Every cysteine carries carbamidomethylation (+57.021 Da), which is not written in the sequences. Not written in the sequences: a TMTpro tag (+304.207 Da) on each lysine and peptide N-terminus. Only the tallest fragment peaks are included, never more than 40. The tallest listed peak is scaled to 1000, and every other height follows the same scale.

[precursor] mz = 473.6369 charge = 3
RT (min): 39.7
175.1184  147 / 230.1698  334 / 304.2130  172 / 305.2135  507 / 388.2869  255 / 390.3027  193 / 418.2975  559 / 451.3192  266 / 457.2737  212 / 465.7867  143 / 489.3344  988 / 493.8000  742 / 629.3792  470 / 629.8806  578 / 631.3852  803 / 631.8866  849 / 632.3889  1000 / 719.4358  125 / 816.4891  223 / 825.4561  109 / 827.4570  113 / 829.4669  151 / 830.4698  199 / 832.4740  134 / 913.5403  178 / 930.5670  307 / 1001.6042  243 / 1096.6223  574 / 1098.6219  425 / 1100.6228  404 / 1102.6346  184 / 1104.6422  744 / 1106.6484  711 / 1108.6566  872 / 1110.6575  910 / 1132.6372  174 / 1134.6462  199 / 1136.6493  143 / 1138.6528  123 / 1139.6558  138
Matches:
- IAPPERK - 0.95
Modifications: only the fixed ones | Monoisotopic mass: 1417.8902 Da | Mass error: -1.0 ppm | Matched intensity: 26% | Cleavages seen: 4 of 6 | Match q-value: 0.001 | Precursor neutral mass: 1417.889 Da | Order taken from the database: P3-E5
Matched peaks: b2 489.3344; b1 418.2975; whole tag 305.2135; y5 930.5670; y1 451.3192; y6 1001.6042; y4-NH3 816.4891; y5-NH3++ 457.2737; a1 390.3027; y5-NH3 913.5403; y2++ 304.2130; y5++ 465.7867; y3-NH3 719.4358

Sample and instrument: The sample is from Homo sapiens. Protein cleavage by trypsin. Run on Orbitrap Exploris 480, fragmented with HCD.